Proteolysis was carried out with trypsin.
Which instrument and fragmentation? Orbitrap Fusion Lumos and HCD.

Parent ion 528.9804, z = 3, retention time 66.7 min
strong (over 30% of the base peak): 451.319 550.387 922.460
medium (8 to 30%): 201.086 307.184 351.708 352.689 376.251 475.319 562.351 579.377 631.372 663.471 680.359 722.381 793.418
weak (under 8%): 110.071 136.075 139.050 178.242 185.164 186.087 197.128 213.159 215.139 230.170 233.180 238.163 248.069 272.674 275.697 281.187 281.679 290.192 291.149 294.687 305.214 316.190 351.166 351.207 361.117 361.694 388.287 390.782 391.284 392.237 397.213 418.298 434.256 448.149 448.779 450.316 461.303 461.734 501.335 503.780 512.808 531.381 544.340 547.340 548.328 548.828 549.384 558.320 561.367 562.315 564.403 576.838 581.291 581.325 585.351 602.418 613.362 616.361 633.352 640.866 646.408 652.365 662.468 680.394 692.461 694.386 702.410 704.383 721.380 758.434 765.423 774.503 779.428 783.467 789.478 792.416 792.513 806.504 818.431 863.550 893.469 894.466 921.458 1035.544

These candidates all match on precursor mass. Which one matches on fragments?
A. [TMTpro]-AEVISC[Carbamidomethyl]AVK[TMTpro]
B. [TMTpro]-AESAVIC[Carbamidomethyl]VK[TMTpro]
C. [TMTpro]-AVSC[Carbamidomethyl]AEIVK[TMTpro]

C, that is, [TMTpro]-AVSC[Carbamidomethyl]AEIVK[TMTpro].

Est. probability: 0.99
Interpreted peaks:
- 451.319: y1
- 550.387: y2
- 922.460: b6
- 722.381: b4
- 793.418: b5
- 663.471: y3
- 475.319: b2
- 562.351: b3
- 376.251: b1
- 201.086: internal AE
- 544.340: b3-H2O
- 792.513: y4
- 305.214: whole tag
- 1035.544: b7
- 894.466: a6
- 361.117: internal C[Carbamidomethyl]AE
- 185.164: internal IV-CO
- 694.386: a4
- 275.697: y2++
- 765.423: a5
- 863.550: y5
- 774.503: y4-H2O
- 213.159: internal IV
- 448.149: internal SC[Carbamidomethyl]AE
- 248.069: internal SC[Carbamidomethyl]
- 503.780: y6-NH3++